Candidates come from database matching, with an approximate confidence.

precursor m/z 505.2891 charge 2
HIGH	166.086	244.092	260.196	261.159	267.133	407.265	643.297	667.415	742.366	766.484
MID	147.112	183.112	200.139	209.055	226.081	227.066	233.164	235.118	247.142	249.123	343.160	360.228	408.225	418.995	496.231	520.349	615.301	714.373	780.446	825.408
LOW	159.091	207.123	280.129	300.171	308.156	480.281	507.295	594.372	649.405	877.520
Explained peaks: 147.112 is y1 +K, 260.196 is y2 +L, 407.265 is y3 +F, 520.349 is y4 +I, 667.415 is y5 +F, 766.484 is y6 +V, 244.092 is b2 +DQ, 343.160 is b3 +V, 877.520 is y7-NH3, 226.081 is b2-H2O, 227.066 is b2-NH3, 233.164 is int. FI-CO, 247.142 is int. VF, 261.159 is int. FI, 360.228 is int. VFI, 408.225 is int. FIF, 507.295 is int. VFIF
Sequences that fit:
1. DQVFIFLK (very strong, 99%)
Modified residues: none | Molecular formula: C50H76N10O12 | Calculated mass: 1008.5644 Da | Intensity explained: 53% | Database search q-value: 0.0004 | From protein: General transcription factor 3C polypeptide 1 (GTF3C1, Q12789) | Organism: Homo sapiens | Observed mass: 1008.564 Da | Order taken from the database: D1-Q2

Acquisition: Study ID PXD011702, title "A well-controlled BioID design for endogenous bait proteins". Taxonomy: Homo sapiens. Recorded for this sample: strain: HCT116; material: cells; treatment: doxorubicin and biotin; dose: doxorubicin 1 µM; biotin 50 µM; time: 24 h; medium: McCoy's 5A with dialyzed FBS; extract: streptavidin enrichment of biotinylated proteins. Enzymatic digestion was performed using trypsin. What were the spectra measured on? Q Exactive. Note that fragments of known charge are reported as if singly charged.